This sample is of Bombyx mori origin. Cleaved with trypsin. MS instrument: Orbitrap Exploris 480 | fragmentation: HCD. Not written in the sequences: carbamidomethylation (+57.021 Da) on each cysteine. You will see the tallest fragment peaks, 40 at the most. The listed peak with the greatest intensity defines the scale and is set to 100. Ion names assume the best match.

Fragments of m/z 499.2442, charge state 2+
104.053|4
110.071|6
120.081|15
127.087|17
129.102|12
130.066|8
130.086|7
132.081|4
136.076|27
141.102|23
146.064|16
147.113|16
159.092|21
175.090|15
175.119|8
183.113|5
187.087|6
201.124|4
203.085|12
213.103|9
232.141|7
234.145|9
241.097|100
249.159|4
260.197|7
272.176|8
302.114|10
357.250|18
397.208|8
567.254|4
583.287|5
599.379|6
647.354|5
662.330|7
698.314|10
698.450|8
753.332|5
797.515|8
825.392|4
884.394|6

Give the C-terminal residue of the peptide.
Lysine, written K.

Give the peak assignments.
- y1-H2O, 129.102
- y1-NH3, 130.086
- immonium Y, 136.076
- y1, 147.113
- immonium W, 159.092
- y2, 234.145
- a2, 272.176
- y3, 397.208
- y4, 583.287
- y5, 698.314
- y6, 884.394

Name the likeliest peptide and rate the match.
1. LWDWYSK | 99%

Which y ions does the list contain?
y1, y2, y3, y4, y5 and y6.